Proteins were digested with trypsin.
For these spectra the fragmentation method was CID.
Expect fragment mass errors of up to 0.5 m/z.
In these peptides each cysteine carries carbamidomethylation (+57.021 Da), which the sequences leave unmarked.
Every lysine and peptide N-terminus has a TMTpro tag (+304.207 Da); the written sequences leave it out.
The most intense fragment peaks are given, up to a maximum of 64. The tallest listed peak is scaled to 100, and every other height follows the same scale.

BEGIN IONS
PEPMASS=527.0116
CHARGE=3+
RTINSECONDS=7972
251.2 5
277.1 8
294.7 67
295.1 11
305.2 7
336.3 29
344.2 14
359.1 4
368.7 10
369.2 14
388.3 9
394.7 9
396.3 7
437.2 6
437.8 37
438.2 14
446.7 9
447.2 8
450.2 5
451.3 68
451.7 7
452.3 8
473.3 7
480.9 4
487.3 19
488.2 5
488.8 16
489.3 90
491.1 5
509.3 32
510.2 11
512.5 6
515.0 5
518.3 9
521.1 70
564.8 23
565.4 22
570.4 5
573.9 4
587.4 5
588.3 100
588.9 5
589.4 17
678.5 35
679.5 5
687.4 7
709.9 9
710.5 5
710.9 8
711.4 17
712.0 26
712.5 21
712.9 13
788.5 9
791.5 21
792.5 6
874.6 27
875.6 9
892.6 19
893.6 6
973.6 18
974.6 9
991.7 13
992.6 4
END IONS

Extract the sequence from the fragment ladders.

The precursor's neutral mass is 1578.013 Da, given m/z 527.0116 and charge 3+.

Stepping through the y ions from the C-terminus, beginning from water plus a proton (19.018):
y1 451.3: +432.3 = K(+304.21)
y2 588.3: +137.0 = H
y3 687.4: +99.1 = V
y4 788.5: +101.1 = T
MH+ minus the last y ion: 790.5 = a gap, left open

b ions: N-terminus first, starting mass one proton (1.007):
b2 565.4: +564.4 = a gap, perhaps E + M, or F + L/I, or L/I + M(+15.99), or P + Y, after taking off the terminal +304.21
b3 678.5: +113.1 = L/I
b4 791.5: +113.0 = L/I
b5 892.6: +101.1 = T
b6 991.7: +99.1 = V
(MH+ - H2O) less the final b ion: 569.3 = a gap, perhaps H + K(+304.21)

So far the sequence reads {564.4}LLTVHK, with masses in place of the unread parts. L stands for leucine or isoleucine, which have the same mass.

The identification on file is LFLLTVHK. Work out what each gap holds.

564.4 Da is [TMTpro]-LF, whose residues add up to 564.360.
Whole peptide: calculated 1578.015 Da, measured 1578.013.

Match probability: 0.99
Annotation: y1 = 451.3 | y2 = 588.3 | y2++ = 294.7 | y3 = 687.4 | y3++ = 344.2 | y4 = 788.5 | y4++ = 394.7 | b2 = 565.4 | b3 = 678.5 | b4 = 791.5 | b4++ = 396.3 | b5 = 892.6 | b5++ = 446.7 | b6 = 991.7 | b7++ = 564.8 | y2-H2O = 570.4 | b5-H2O = 874.6 | b5-H2O++ = 437.8 | b6-H2O = 973.6 | b6-H2O++ = 487.3 | parent-H2O+++ = 521.1 | b3 M+1 = 679.5 | b4 M+1 = 792.5 | b5-H2O M+1 = 875.6 | b5 M+1 = 893.6 | b6-H2O M+1 = 974.6 | b6 M+1 = 992.6